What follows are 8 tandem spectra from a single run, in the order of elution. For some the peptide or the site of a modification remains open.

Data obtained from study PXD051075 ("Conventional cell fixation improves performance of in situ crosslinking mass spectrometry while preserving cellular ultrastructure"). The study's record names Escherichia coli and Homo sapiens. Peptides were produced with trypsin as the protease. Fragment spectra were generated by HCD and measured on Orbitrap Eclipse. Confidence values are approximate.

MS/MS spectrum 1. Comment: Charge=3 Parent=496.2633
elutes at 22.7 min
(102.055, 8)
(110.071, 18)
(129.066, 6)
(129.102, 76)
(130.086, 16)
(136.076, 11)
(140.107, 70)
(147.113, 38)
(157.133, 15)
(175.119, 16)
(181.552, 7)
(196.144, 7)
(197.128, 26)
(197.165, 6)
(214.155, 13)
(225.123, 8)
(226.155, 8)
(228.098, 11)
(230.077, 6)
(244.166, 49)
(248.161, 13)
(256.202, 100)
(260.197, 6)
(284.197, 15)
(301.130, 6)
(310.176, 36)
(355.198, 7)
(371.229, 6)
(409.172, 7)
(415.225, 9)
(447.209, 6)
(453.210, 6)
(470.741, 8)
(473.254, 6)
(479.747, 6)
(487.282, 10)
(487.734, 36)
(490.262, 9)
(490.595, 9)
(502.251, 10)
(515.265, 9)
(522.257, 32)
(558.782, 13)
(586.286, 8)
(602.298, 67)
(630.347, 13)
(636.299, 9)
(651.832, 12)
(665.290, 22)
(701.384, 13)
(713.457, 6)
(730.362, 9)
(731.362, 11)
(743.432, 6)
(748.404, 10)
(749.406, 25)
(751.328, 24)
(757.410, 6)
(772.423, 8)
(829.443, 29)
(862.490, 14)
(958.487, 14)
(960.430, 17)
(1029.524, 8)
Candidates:
* K[+56.0262]VSSAEGAAKEEPK | 90%
Modified residues: propionylation on K1; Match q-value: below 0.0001; Source protein: Non-histone chromosomal protein HMG-14 (HMGN1, P05114)
Ion assignments: imm. E 102.055; int(GA) 129.066; y1-H2O+ 129.102; y1-NH3+ 130.086; y1+ 147.113; a1+ 157.133; y2-H2O+ 226.155; y2+ 244.166; a2+ 256.202; b2+ 284.197; y3-H2O+ 355.198; b3+ 371.229; y8++ 415.225; y9-H2O++ 470.741; y9++ 479.747; prec-H2O+++ 490.262; prec-H2O+++ iso1 490.595; y4+ 502.251; y10++ 515.265; y11++ 558.782; y12++ 602.298; y5+ 630.347; y13++ 651.832; y6+ 701.384; y7+ 772.423; y8+ 829.443; y9+ 958.487; y10+ 1029.524

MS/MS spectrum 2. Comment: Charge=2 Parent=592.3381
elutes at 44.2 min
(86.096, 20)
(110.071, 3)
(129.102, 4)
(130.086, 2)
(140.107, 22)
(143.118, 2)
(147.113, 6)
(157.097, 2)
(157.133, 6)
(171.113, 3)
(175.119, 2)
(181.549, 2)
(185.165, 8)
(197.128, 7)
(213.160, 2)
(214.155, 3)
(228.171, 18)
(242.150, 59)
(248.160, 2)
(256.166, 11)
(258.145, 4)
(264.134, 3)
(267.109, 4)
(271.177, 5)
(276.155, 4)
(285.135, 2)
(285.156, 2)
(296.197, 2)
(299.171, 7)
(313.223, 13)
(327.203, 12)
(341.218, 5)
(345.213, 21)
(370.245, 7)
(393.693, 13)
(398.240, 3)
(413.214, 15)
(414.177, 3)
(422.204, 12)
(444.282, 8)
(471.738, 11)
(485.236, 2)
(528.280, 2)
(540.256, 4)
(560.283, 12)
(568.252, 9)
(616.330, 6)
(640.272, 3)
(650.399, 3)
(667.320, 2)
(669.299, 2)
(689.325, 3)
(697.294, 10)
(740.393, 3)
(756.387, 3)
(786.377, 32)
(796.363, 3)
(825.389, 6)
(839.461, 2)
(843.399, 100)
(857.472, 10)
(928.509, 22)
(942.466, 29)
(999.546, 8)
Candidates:
* K[+56.0262]AAGK[+56.0262]GDVPTK | 90%
Modified residues: propionylation on K1 and propionylation on K5; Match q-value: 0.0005; Source protein: Large ribosomal subunit protein eL8 (RPL7A, P62424)
Ion assignments: y1-H2O+ 129.102; y1-NH3+ 130.086; y1+ 147.113; a1+ 157.133; a2+ 228.171; y2+ 248.160; b2+ 256.166; int(GK[+56.0262]G) 299.171; b3+ 327.203; y3+ 345.213; y4+ 444.282; y6+ 616.330; b7+ 740.393; b8+ 839.461; y8+ 857.472; y9+ 928.509; y10+ 999.546

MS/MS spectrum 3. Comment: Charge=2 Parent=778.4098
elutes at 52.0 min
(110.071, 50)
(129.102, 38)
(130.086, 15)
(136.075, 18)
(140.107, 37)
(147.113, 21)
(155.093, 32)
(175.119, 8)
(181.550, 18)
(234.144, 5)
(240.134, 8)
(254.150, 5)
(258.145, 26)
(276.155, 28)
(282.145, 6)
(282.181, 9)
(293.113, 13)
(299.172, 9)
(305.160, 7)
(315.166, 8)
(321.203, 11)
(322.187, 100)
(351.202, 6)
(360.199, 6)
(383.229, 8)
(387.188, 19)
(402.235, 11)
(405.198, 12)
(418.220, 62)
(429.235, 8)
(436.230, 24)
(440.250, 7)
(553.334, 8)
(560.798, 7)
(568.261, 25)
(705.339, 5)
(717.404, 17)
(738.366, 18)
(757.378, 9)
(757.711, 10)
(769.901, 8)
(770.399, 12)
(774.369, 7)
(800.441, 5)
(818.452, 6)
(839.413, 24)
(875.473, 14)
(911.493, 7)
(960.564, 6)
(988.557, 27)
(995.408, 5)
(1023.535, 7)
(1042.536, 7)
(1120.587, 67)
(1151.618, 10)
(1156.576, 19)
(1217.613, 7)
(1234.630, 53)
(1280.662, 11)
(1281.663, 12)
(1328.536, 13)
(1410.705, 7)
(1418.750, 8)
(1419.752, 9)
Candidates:
* HK[+56.0262]NPK[+56.0262]TGIYEEK | 90%
Modified residues: propionylation on K2 and propionylation on K5; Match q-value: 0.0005; Source protein: Calnexin (CANX, P27824)
Ion assignments: imm. H 110.071; y1-H2O+ 129.102; y1-NH3+ 130.086; imm. Y 136.075; y1+ 147.113; y2-H2O+ 258.145; y2+ 276.155; int(PK[+56.0262]) 282.181; int(YE) 293.113; int(K[+56.0262]N) 299.172; b2-NH3+ 305.160; b2+ 322.187; int(PK[+56.0262]T) 383.229; y3-H2O+ 387.188; y3+ 405.198; b3-H2O+ 418.220; b7-H2O++ 429.235; b3+ 436.230; int(PK[+56.0262]TG) 440.250; int(PK[+56.0262]TGI) 553.334; y9++ 560.798; y4+ 568.261; b5+ 717.404; y6+ 738.366; prec-NH3++ 769.901; prec-NH3++ iso1 770.399; b6-H2O+ 800.441; b6+ 818.452; y7+ 839.413; b7+ 875.473; a8+ 960.564; b8+ 988.557; y8+ 1023.535; y9+ 1120.587; b9+ 1151.618; y10-NH3+ 1217.613; y10+ 1234.630; b10+ 1280.662; b10+ iso1 1281.663; y11+ 1418.750; y11+ iso1 1419.752

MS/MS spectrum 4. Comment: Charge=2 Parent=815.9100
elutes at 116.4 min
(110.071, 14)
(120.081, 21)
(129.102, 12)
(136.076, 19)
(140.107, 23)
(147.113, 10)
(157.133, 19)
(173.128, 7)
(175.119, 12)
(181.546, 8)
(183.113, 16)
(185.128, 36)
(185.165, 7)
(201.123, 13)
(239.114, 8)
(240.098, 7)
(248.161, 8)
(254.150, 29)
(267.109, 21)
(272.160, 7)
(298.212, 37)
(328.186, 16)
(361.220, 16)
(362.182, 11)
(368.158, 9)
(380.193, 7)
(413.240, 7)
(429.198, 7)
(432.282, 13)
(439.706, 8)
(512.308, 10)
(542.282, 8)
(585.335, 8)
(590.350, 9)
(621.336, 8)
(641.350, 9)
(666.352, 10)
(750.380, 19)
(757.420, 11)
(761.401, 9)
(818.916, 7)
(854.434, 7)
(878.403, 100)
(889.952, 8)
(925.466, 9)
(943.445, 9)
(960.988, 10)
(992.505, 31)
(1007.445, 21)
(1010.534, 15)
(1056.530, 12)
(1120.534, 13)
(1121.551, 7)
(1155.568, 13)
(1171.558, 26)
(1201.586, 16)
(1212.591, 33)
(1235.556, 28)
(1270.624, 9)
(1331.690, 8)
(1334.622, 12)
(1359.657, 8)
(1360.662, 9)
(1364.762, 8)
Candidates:
* ISAFGYLEC[+57.0215]SAK[+56.0262]TK | 90%
Modified residues: carbamidomethylation on C9 and propionylation on K12; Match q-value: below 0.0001; Source protein: Rho-related GTP-binding protein RhoC (RHOC, P08134)
Ion assignments: imm. F 120.081; y1-H2O+ 129.102; imm. Y 136.076; y1+ 147.113; a2+ 173.128; b2-H2O+ 183.113; b2+ 201.123; y2+ 248.161; b3-H2O+ 254.150; b3+ 272.160; int(FGY) 368.158; y3+ 432.282; y5+ 590.350; y6+ 750.380; y8+ 992.505; y9+ 1155.568; y10+ 1212.591; y11+ 1359.657; y11+ iso1 1360.662

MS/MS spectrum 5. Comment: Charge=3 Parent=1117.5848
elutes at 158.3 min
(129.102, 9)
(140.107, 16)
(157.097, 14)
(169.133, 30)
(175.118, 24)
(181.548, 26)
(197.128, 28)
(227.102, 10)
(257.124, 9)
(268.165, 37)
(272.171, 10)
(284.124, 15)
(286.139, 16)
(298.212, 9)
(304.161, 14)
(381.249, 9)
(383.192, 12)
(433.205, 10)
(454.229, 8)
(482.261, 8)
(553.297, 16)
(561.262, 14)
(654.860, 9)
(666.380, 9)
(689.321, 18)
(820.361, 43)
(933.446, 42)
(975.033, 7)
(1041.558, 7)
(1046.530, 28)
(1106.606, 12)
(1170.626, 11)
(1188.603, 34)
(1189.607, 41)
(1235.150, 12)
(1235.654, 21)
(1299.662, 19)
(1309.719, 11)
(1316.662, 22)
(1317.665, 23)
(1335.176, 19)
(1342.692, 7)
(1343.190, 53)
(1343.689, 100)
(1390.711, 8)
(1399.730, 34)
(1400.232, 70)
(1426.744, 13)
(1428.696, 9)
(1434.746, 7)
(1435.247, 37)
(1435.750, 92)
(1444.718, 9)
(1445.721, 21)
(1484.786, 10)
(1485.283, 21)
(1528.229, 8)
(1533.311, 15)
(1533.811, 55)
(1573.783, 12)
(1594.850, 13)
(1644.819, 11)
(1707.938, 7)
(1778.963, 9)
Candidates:
* VGEPVALSEEERLK[+57.0215]LAQQQAALLMQQEER | 65%
* VGEPVALSEEE[+57.0215]RLKLAQQQAALLMQQEER | 5%
Ion assignments, assuming the first: a2+ 129.102; b2+ 157.097; int(PV-CO) 169.133; y1+ 175.118; int(PV) 197.128; int(EP) 227.102; int(QQ) 257.124; int(PVA) 268.165; int(GEP) 284.124; b3+ 286.139; int(ALL) 298.212; y2+ 304.161; int(PVAL) 381.249; b4+ 383.192; y3+ 433.205; b5+ 482.261; b6+ 553.297; y4+ 561.262; b7+ 666.380; y5+ 689.321; y6+ 820.361; y7+ 933.446; y8+ 1046.530; y19++ 1170.626; y10+ 1188.603; y10+ iso1 1189.607; y20++ 1235.150; y20++ iso1 1235.654; y21++ 1299.662; y11+ 1316.662; y11+ iso1 1317.665; y22++ 1343.190; y22++ iso1 1343.689; y23-H2O++ 1390.711; y23++ 1399.730; y23++ iso1 1400.232; y24-NH3++ 1426.744; y24++ 1435.247; y24++ iso1 1435.750; y12+ 1444.718; y25++ 1484.786; y25++ iso1 1485.283; y26++ 1533.311; b14+ 1594.850; b15+ 1707.938; b16+ 1778.963

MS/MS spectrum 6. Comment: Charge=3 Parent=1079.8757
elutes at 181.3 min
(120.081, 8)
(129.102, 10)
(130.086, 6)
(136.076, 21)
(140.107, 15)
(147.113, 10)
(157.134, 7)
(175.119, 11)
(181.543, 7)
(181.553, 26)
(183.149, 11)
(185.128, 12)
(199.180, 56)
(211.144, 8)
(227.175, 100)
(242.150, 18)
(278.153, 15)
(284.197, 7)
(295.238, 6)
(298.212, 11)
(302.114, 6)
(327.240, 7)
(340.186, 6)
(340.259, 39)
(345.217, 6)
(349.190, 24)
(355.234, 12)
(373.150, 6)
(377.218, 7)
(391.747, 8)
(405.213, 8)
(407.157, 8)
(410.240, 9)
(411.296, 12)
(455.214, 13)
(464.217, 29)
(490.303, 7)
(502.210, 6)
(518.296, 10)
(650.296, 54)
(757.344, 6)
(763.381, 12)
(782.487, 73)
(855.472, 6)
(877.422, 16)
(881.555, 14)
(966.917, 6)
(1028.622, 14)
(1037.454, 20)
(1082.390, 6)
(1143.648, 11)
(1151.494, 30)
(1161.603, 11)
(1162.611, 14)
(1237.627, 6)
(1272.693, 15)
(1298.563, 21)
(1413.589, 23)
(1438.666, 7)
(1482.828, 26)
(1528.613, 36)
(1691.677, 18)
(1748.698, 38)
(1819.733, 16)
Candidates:
* IGTVSIFHMSDSYSETPLEDFVPQK[+56.0262]VVR | 35%
Ion assignments: imm. F 120.081; imm. Y 136.076; y1+ 175.119; y6++ 391.747; y6+ 782.487; b8+ 855.472; y7+ 881.555; y8+ 1028.622; y9+ 1143.648; y10+ 1272.693; b13+ 1438.666; y12+ 1482.828

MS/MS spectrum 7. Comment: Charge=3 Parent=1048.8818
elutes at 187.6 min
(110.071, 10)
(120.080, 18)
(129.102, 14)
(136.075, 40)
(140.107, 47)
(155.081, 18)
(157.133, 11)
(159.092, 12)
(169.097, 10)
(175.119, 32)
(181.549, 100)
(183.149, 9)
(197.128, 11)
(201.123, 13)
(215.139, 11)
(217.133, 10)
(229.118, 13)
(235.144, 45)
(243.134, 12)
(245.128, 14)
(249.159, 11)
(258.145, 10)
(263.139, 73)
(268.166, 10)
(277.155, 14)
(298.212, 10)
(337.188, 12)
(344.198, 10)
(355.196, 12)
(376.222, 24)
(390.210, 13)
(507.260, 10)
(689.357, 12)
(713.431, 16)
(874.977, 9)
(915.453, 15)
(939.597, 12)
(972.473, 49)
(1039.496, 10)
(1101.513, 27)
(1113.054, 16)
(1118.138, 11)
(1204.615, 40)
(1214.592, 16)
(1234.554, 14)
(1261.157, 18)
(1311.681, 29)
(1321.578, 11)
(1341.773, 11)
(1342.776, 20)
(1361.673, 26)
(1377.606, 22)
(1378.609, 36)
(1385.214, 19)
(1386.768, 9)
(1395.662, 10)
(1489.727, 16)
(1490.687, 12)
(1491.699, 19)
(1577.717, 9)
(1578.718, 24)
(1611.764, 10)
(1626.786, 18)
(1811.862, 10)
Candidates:
* VYLFTIK[+56.0262]EGILGQHQFLEGPEGIENTR | 90%
Modified residues: propionylation on K7; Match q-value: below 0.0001; Source protein: Integrin alpha-2 (ITGA2, P17301)
Ion assignments: imm. H 110.071; imm. F 120.080; imm. Y 136.075; int(GP) 155.081; y1+ 175.119; int(TI-H2O) 197.128; int(TI) 215.139; a2+ 235.144; int(LE) 243.134; b2-H2O+ 245.128; int(YL-CO) 249.159; b2+ 263.139; int(YL) 277.155; int(IK[+56.0262]) 298.212; b3+ 376.222; y3+ 390.210; y6+ 689.357; y8+ 915.453; y9+ 972.473; y10+ 1101.513; y21++ 1204.615; y11+ 1214.592; y22++ 1261.157; y23++ 1311.681; y12+ 1361.673; y24++ 1385.214; y13+ 1489.727; y14+ 1626.786; y16+ 1811.862

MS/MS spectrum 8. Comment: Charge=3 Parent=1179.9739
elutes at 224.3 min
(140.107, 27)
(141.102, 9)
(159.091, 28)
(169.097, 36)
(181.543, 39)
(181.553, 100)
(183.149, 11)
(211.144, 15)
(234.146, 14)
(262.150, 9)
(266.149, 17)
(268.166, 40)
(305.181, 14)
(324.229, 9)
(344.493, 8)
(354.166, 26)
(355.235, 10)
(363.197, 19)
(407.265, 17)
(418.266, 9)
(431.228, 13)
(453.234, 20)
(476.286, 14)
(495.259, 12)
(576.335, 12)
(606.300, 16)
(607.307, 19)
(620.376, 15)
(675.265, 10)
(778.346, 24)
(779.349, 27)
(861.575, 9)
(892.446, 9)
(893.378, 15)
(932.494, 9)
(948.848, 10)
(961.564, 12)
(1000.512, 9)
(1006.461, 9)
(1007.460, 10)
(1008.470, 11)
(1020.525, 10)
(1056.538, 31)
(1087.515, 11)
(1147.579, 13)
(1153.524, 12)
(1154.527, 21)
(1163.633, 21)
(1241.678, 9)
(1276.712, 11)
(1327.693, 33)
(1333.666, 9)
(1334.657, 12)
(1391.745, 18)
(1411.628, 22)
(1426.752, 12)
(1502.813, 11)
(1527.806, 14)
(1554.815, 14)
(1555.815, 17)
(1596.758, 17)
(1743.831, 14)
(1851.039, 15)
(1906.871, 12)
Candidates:
* LLQPPAPIMPLDTNWPLLTVSK[+56.0262]GFFEGTIASK | 40%
Ion assignments: imm. W 159.091; y2+ 234.146; int(PPA) 266.149; y3+ 305.181; int(PLL) 324.229; b3+ 355.235; y4+ 418.266; int(PPAPI) 476.286; y6+ 576.335; b6+ 620.376; b9+ 961.564; y10+ 1056.538; b22++ 1241.678; y12+ 1327.693; y13+ 1426.752; y14+ 1527.806; y17+ 1851.039